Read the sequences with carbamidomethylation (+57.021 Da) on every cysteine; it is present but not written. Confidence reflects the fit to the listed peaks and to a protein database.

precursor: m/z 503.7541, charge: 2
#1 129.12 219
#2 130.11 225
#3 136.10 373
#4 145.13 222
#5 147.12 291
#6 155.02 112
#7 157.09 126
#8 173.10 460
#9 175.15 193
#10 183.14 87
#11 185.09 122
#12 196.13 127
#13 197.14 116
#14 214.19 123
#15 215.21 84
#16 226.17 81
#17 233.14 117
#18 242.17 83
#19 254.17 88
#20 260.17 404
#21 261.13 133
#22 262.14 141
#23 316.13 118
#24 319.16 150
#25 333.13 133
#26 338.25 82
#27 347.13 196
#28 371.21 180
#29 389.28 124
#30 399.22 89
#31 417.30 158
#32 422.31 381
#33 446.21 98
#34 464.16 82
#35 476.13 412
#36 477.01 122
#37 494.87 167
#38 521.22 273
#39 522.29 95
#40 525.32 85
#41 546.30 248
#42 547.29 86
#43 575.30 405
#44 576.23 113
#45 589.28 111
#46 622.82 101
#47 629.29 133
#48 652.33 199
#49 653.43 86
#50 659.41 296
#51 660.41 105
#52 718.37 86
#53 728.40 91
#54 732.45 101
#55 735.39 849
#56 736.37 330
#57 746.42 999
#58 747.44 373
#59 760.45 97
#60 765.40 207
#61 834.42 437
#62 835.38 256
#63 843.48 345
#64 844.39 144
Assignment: ATVCWELK
Confidence: confident
Other candidates: none
Molecular formula: C45H71N11O13S; Bond coverage: 6 of 7; From protein: Elongator complex protein 6 (ELP6, Q0PNE2); Position in protein: 168-175; Neutral mass: 1005.494 Da
Ion assignments:
y5 735.39
b2 173.10
y6 834.42
y4 575.30
y2 260.17
y5 isotope 736.37
y1 147.12
y6 isotope 835.38
y1-NH3 130.11
a2 145.13
y1-H2O 129.12
y3-H2O 371.21
prec-H2O++ 494.87
y3 389.28
y4 isotope 576.23
b2-H2O 155.02
b3-H2O 254.17
y5-NH3 718.37
y2-H2O 242.17

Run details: The sample analysed here came from Homo sapiens. Conditions of this sample: strain: HEK293 Flp-In T-REx; material: cells; extract: streptavidin pulldown (BioID). Run on Orbitrap Fusion. Fragment tolerance: 0.5 m/z.